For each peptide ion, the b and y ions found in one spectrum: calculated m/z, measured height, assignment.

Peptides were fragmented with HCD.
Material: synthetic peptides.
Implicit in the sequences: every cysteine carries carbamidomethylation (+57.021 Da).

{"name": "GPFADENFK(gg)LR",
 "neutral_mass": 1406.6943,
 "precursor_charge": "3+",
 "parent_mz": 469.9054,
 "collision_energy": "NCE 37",
 "ms2": [[155.081, 62.0, "b2"], [175.119, 57.0, "y1"], [288.203, 100.0, "y2"], [302.150, 16.0, "b3"], [339.208, 3.0, "y4^2"], [373.187, 8.0, "b4"], [488.214, 7.0, "b5"], [530.341, 85.0, "y3"], [617.257, 4.0, "b6"], [677.409, 61.0, "y4"], [791.452, 35.0, "y5"], [920.495, 19.0, "y6"], [1035.522, 30.0, "y7"], [1106.559, 13.0, "y8"]]}

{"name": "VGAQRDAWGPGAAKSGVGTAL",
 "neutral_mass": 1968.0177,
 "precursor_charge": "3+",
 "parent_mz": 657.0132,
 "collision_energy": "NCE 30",
 "ms2": [[132.102, 63.0, "y1"], [157.097, 11.0, "b2"], [203.139, 57.0, "y2"], [228.134, 4.0, "b3"], [304.187, 4.0, "y3"], [356.193, 4.0, "b4"], [361.208, 3.0, "y4"], [442.722, 7.0, "b8^2"], [471.233, 40.0, "b9^2"], [512.294, 12.0, "b5"], [514.790, 50.0, "y12^2"], [519.759, 13.0, "b10^2"], [543.301, 5.0, "y13^2"], [548.270, 10.0, "b11^2"], [583.789, 9.0, "b12^2"], [604.330, 5.0, "y7"], [627.321, 13.0, "b6"], [636.341, 7.0, "y14^2"], [683.355, 2.0, "b14^2"], [698.358, 32.0, "b7"], [726.871, 5.0, "b15^2"], [732.425, 11.0, "y8"], [755.381, 12.0, "b16^2"], [803.462, 21.0, "y9"], [804.916, 9.0, "b17^2"], [807.423, 3.0, "y17^2"], [833.426, 9.0, "b18^2"], [871.453, 7.0, "y18^2"], [874.499, 9.0, "y10"], [883.950, 21.0, "b19^2"], [884.437, 100.0, "b8"], [906.971, 6.0, "y19^2"], [919.469, 16.0, "b20^2"], [931.521, 18.0, "y11"], [935.482, 18.0, "y20^2"], [941.459, 99.0, "b9"], [1028.573, 18.0, "y12"], [1085.595, 9.0, "y13"], [1095.533, 5.0, "b11"], [1166.570, 9.0, "b12"], [1237.607, 16.0, "b13"], [1365.702, 2.0, "b14"]]}

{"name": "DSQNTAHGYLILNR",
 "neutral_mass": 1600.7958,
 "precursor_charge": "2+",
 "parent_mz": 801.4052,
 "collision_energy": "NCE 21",
 "ms2": [[175.119, 17.0, "y1"], [289.162, 11.0, "y2"], [402.246, 33.0, "y3"], [445.168, 6.0, "b4"], [515.330, 10.0, "y4"], [546.215, 10.0, "b5"], [579.325, 8.0, "y10^2"], [617.253, 11.0, "b6"], [628.414, 7.0, "y5"], [636.346, 20.0, "y11^2"], [700.376, 9.0, "y12^2"], [743.892, 100.0, "y13^2"], [754.311, 39.0, "b7"], [791.477, 7.0, "y6"], [848.499, 72.0, "y7"], [974.396, 11.0, "b9"], [985.558, 65.0, "y8"], [1056.595, 34.0, "y9"], [1087.480, 9.0, "b10"], [1157.643, 8.0, "y10"], [1200.564, 22.0, "b11"]]}

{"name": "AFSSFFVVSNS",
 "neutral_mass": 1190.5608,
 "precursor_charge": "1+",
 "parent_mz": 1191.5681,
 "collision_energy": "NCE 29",
 "ms2": [[219.113, 14.0, "b2"], [220.093, 10.0, "y2"], [306.145, 16.0, "b3"], [307.125, 17.0, "y3"], [393.177, 17.0, "b4"], [406.193, 18.0, "y4"], [505.262, 12.0, "y5"], [540.245, 61.0, "b5"], [652.330, 13.0, "y6"], [687.314, 87.0, "b6"], [786.382, 100.0, "b7"], [885.451, 31.0, "b8"], [972.483, 6.0, "b9"]]}

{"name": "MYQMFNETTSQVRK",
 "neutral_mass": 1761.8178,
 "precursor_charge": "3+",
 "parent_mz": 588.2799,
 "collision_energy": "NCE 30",
 "ms2": [[147.113, 6.7, "y1"], [295.111, 38.3, "b2"], [303.214, 20.0, "y2"], [309.190, 3.3, "y5^2"], [402.282, 16.7, "y3"], [410.238, 13.3, "y7^2"], [423.170, 45.0, "b3"], [474.759, 11.7, "y8^2"], [530.341, 13.3, "y4"], [531.781, 40.0, "y9^2"], [605.315, 73.3, "y10^2"], [617.373, 40.0, "y5"], [670.835, 100.0, "y11^2"], [718.421, 65.0, "y6"], [734.864, 95.0, "y12^2"], [816.396, 73.3, "y13^2"], [819.468, 66.7, "y7"], [948.511, 36.7, "y8"], [1062.554, 51.7, "y9"], [1209.622, 40.0, "y10"], [1340.663, 15.0, "y11"]]}

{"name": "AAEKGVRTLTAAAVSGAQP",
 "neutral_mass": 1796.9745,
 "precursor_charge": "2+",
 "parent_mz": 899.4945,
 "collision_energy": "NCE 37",
 "ms2": [[116.071, 20.0, "y1"], [143.081, 23.0, "b2"], [244.129, 20.0, "y2"], [272.124, 7.0, "b3"], [315.166, 17.0, "y3"], [400.219, 2.0, "b4"], [457.241, 6.0, "b5"], [463.775, 5.0, "b9^2"], [514.298, 22.0, "b10^2"], [549.817, 50.0, "b11^2"], [556.309, 6.0, "b6"], [585.336, 90.0, "b12^2"], [620.854, 100.0, "b13^2"], [621.844, 4.0, "y13^2"], [670.388, 16.0, "b14^2"], [671.378, 3.0, "y14^2"], [712.410, 9.0, "b7"], [713.904, 7.0, "b15^2"], [742.415, 10.0, "b16^2"], [777.934, 4.0, "b17^2"], [813.458, 5.0, "b8"], [926.542, 9.0, "b9"], [1027.589, 14.0, "b10"], [1098.627, 24.0, "b11"], [1169.664, 30.0, "b12"], [1240.701, 64.0, "b13"], [1242.680, 2.0, "y13"], [1339.769, 23.0, "b14"], [1426.801, 6.0, "b15"], [1483.823, 11.0, "b16"], [1526.865, 44.0, "y16"], [1554.860, 17.0, "b17"]]}